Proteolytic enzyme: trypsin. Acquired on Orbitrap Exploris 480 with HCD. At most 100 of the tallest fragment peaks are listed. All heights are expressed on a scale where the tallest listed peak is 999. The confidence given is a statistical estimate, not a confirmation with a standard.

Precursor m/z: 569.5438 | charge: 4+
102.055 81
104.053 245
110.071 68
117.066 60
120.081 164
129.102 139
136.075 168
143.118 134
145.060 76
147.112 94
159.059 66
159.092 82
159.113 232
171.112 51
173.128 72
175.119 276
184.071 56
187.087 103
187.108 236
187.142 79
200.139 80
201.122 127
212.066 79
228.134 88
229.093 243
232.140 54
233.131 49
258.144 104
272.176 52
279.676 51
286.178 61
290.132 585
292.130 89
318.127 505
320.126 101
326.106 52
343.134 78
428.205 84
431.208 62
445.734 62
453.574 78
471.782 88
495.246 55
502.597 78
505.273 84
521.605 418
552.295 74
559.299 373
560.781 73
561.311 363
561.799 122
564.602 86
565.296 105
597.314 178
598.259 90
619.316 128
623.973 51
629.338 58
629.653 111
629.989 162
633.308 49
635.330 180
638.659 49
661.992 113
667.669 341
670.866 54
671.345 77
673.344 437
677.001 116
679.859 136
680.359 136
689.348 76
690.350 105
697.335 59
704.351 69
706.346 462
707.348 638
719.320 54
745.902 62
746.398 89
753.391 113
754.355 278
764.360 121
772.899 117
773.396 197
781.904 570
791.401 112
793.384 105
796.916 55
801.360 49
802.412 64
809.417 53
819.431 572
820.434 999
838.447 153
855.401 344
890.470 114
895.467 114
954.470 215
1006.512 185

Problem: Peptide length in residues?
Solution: 20 residues in total.

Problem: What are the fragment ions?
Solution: y(1) (175.12); y(4)^2 (279.68); y(7)^2 (471.78); y(10)^2 (629.34); y(11)^2 (679.86); y(11)^3 (453.57); y(12)^2 (753.39); y(12)^3 (502.60); y(13)^2 (781.90); y(13)^3 (521.61); y(14)^2 (838.45); y(14)^3 (559.30); y(15)^2 (895.47); y(15)^3 (597.31); y(16)^3 (635.33); y(17)^3 (673.34); b(2) (145.06); b(3) (258.14); y(11)-NH3^2 (671.35); y(13)-H2O^2 (772.90); y(13)-NH3^2 (773.40); a(2) (117.07); internal NNN (343.13); Imm-E (102.06); Imm-F (120.08); y(11)^2 isotope (680.36)

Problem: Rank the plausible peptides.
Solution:
#1 SGINNNLGFTEADRVENIRR, probability 99%
Probable co-eluting peptide: MWLSNSSVGR, charge 2, m/z 568.78; its peaks: y(2) (232.14); b(2) (318.13); b(3) (431.21); y(5) (505.27); y(6) (619.32); y(7) (706.35); b(6) (719.32); y(8) (819.43)